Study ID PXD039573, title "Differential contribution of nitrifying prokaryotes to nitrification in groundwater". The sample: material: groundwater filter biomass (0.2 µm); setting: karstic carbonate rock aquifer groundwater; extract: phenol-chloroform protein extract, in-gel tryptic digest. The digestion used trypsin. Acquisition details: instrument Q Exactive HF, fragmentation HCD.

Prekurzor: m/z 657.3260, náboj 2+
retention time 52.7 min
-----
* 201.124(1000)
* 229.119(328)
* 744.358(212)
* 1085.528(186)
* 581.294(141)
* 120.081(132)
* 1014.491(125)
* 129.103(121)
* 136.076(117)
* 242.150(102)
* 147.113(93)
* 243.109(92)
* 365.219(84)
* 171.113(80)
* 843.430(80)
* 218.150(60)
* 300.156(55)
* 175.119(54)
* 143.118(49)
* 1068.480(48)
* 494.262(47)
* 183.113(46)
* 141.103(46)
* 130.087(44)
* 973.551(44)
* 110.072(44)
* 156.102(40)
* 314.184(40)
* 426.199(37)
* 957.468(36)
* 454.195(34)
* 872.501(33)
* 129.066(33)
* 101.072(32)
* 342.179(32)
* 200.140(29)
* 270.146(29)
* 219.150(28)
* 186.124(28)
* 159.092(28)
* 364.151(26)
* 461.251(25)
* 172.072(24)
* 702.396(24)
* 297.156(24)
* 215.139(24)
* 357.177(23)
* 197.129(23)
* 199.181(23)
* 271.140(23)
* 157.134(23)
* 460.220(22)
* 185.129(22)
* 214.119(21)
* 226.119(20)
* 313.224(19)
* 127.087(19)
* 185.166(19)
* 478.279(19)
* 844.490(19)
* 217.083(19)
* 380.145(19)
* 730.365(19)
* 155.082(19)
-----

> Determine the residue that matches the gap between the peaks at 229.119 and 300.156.
gap=71.037; residue=alanine (A); residue mass=71.037

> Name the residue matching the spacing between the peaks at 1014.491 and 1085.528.
gap=71.037; residue=alanine (A); residue mass=71.037

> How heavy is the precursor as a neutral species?
(m/z − 1.00728) × 2 = 1312.637 Da.

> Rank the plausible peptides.
DIAGNVYSEFAK (0.99)

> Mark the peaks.
internal AG-CO	101.072
Imm-F	120.081
internal AG	129.066
y1-H2O	129.103
y1-NH3	130.087
Imm-Y	136.076
y1	147.113
internal IA-CO	157.134
internal GN	172.072
internal IA	185.129
internal NV-CO	186.124
y2-H2O	200.140
a2	201.124
internal NV	214.119
internal SE	217.083
y2	218.150
b2	229.119
internal IAG	242.150
internal AGN	243.109
internal GNV	271.140
b3	300.156
internal AGNV	342.179
b4	357.177
internal SEF	364.151
y3	365.219
internal YSE	380.145
b5-NH3	454.195
y4	494.262
y5	581.294
y6	744.358
y7	843.430
y8	957.468
y9	1014.491
y10	1085.528